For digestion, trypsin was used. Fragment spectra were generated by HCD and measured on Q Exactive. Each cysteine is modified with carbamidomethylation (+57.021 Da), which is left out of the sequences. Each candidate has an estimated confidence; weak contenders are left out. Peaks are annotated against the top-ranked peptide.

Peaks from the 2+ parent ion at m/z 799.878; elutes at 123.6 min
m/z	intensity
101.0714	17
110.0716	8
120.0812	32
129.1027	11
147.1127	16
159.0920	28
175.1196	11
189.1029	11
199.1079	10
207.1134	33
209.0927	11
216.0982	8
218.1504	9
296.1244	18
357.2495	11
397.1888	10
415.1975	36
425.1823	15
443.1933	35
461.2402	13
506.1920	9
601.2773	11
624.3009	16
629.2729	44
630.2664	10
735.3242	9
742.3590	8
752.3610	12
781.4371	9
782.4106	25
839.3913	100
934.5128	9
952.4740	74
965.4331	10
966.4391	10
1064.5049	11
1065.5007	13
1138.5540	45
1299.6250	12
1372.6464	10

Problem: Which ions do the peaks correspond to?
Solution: 147.1127 (y1+ +K); 218.1504 (y2+ +A); 461.2402 (y4+ +NE); 624.3009 (y5+ +Y); 752.3610 (y6+ +Q); 839.3913 (y7+ +S); 952.4740 (y8+ +I); 1138.5540 (y9+ +W); 1372.6464 (y11+ +SF); 129.1027 (y1-H2O+); 735.3242 (y6-NH3+); 209.0927 (b2-H2O+); 296.1244 (b3-H2O+); 443.1933 (b4-H2O+); 629.2729 (b5-H2O+); 742.3590 (b6-H2O+); 199.1079 (a2+); 216.0982 (int. SQ); 101.0714 (immonium Q); 120.0812 (immonium F); 159.0920 (immonium W)

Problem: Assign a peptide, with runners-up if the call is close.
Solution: EPSFWISQYNEAK
Conf.: 0.99